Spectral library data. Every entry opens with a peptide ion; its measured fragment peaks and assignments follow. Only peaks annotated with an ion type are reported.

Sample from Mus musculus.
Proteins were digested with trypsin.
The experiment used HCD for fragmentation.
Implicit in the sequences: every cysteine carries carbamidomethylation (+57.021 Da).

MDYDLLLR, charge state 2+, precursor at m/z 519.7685
#1 104.053: 100 immonium M
#2 136.076: 67 immonium Y
#3 158.092: 8 y1-NH3
#4 175.119: 54 y1
#5 199.181: 9 int. LL-CO
#6 201.123: 55 int. DL-CO
#7 219.080: 41 a2
#8 227.175: 10 int. LL
#9 229.118: 18 int. DL
#10 247.075: 54 b2
#11 251.103: 15 int. DY-CO
#12 271.177: 13 y2-NH3
#13 279.097: 11 int. DY
#14 288.203: 23 y2
#15 342.202: 8 int. DLL
#16 384.260: 6 y3-NH3
#17 392.181: 10 int. YDL
#18 394.125: 14 int. DYD
#19 401.287: 32 y3
#20 507.210: 5 int. DYDL
#21 514.371: 86 y4
#22 629.398: 59 y5
#23 792.462: 94 y6
#24 907.489: 85 y7
Estimated confidence: 0.99

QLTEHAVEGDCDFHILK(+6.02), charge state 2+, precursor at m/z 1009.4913
#1 110.072: 100 immonium H
#2 120.081: 24 immonium F
#3 135.122: 12 y1-H2O
#4 153.133: 11 y1
#5 214.155: 10 a2
#6 242.150: 11 b2
#7 251.150: 9 int. HI
#8 266.217: 9 y2
#9 379.301: 11 y3
#10 398.218: 10 int. FHI
#11 454.229: 13 b4-H2O
#12 474.230: 11 b9-H2O^2
#13 516.359: 12 y4
#14 592.273: 28 b5-NH3
#15 609.301: 9 b5
#16 663.308: 32 b6-NH3
#17 663.430: 20 y5
#18 680.336: 13 b6
#19 762.375: 16 b7-NH3
#20 773.873: 10 y13^2
#21 811.337: 22 b14-H2O^2
#22 811.832: 44 b14-NH3^2
#23 820.343: 19 b14^2
#24 868.378: 12 b15-NH3^2
#25 891.425: 10 b8-NH3
#26 924.918: 9 b16-NH3^2
#27 938.487: 9 y7
#28 1000.480: 24 precursor-H2O^2
#29 1000.982: 38 precursor-NH3^2
#30 1110.539: 24 y9
#31 1239.580: 23 y10
#32 1338.644: 16 y11
#33 1409.679: 25 y12
#34 1485.603: 19 b13-NH3
#35 1502.624: 9 b13
Estimated confidence: 0.99